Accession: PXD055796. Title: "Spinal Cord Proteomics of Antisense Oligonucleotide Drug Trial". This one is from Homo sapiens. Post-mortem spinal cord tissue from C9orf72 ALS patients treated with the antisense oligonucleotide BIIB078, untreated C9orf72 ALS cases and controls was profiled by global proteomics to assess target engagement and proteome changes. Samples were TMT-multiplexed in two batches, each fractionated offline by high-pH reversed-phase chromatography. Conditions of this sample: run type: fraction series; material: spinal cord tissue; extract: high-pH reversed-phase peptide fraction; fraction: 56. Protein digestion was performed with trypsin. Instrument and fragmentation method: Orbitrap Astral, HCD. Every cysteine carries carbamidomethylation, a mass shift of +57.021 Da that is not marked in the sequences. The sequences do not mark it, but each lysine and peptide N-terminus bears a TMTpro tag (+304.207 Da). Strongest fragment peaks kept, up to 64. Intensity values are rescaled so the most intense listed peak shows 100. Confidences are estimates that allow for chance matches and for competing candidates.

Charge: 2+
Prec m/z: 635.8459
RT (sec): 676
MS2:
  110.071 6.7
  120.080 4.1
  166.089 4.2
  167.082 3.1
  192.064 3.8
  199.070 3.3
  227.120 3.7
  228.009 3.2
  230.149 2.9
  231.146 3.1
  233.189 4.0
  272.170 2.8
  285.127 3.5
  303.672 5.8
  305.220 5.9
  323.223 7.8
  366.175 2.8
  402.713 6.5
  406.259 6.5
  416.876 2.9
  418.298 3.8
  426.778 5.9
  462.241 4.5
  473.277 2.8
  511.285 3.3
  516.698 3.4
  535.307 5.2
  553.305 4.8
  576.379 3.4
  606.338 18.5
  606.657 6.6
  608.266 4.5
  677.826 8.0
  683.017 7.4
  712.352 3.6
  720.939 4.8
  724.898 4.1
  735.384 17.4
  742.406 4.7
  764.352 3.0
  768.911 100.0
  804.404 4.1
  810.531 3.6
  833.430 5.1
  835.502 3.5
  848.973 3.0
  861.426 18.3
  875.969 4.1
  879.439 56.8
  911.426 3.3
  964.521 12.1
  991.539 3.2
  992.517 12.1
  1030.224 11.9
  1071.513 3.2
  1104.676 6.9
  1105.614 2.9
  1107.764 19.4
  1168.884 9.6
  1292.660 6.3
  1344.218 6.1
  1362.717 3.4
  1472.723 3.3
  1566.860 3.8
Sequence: TEAESGLLF
Confidence: 99%
Mods: only the fixed ones
Elemental formula: C51[13C]7H92N10[15N]2O19
Bonds covered: 7 of 8
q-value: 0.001
Labelled peaks: immonium F = 120.080; y1 = 166.089; b1 = 406.259; b2 = 535.307; b3 = 606.338; b4 = 735.384; b5-H2O = 804.404; b6-H2O = 861.426; b6 = 879.439; a7 = 964.521; b7 = 992.517; b8 = 1105.614